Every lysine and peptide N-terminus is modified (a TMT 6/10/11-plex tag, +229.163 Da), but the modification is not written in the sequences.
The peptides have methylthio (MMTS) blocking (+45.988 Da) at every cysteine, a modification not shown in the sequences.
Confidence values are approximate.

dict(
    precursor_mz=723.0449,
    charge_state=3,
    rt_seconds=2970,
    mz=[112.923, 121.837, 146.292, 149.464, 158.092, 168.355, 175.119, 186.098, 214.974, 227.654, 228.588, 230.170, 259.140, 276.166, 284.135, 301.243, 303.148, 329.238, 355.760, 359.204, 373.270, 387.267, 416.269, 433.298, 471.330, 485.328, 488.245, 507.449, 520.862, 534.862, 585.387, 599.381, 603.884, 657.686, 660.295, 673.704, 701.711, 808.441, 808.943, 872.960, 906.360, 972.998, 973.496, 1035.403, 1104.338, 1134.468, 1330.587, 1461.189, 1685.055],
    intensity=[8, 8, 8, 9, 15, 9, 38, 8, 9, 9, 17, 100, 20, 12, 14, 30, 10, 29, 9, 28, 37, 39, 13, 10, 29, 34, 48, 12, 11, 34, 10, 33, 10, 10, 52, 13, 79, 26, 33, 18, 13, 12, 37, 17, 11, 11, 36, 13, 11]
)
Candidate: VSKPVVEMDGDEM[Oxidation]TR
How sure: moderate, 75%
Competing matches: VSKPVVEM[Oxidation]DGDEMTR [very low, 25%]
The peaks do not settle the modification site.
From protein: Isocitrate dehydrogenase [NADP] (IDH2, A0A5F9DQ55)
Protein's organism: Oryctolagus cuniculus
Measured neutral mass: 2166.113 Da
Marked peaks, taking the likeliest candidate:
158.092 → y1-NH3+
175.119 → y1+
230.170 → intact tag
259.140 → y2-NH3+
276.166 → y2+
301.243 → a1+
329.238 → b1+
359.204 → y3-CH4SO+
387.267 → b3++
416.269 → b2+
485.328 → b5++
488.245 → y4-CH4SO+
534.862 → b6++
599.381 → b7++
660.295 → y6-CH4SO+
701.711 → precursor-CH4SO+++
808.441 → b11++
808.943 → b11++ iso1
872.960 → b12++
906.360 → y8-CH4SO+
1035.403 → y9-CH4SO+
1134.468 → y10-CH4SO+
1330.587 → y12-CH4SO+

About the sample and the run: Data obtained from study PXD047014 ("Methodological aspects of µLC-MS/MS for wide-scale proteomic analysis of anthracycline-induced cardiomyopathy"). The biological material was derived from Oryctolagus cuniculus. Recorded for this sample: strain: New Zealand White; material: left ventricular myocardium; tmt channels: daunorubicin-treated and saline control, 3 animals each. The enzyme used for digestion was trypsin. Peptides were fragmented with HCD and the spectra were recorded on Q Exactive.